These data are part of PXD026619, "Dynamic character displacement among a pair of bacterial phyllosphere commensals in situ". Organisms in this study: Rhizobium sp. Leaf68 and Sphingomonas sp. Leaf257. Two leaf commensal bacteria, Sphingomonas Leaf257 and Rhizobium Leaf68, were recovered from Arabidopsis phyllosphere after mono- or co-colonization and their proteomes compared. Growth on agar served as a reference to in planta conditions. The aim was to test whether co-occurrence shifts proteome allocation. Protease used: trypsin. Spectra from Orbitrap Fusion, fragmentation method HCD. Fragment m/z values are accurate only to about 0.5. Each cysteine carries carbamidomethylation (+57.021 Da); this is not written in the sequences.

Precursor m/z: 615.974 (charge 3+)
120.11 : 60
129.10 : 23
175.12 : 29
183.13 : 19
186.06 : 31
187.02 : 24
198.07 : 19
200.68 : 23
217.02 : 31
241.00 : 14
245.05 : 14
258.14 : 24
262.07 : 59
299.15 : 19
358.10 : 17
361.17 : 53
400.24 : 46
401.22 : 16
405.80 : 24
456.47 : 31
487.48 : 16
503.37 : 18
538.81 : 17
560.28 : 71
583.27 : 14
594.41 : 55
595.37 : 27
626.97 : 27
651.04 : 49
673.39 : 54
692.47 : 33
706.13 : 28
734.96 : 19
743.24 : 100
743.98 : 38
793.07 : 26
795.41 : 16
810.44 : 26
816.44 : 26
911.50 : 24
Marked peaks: y1 (175.12) | y4 (503.37) | y5 (560.28) | y6 (673.39) | y7 (810.44) | y7++ (405.80) | y8 (911.50) | y8++ (456.47) | y10++ (594.41) | y11++ (651.04) | y13++ (743.24) | y14++ (793.07) | b2 (262.07) | b3 (361.17) | y3-H2O (299.15) | b2-NH3 (245.05) | immonium F (120.11)
Best match: M[Oxidation]NVGQIFETHLGWAAR
Match confidence: 0.99
Could also be: nothing close
Intensity explained: 57%; Bonds covered: 10 of 15; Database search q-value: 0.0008; Neutral mass: 1844.900 Da; Order taken from the database: M1-N2, G4-Q5, F7-E8, W13-A15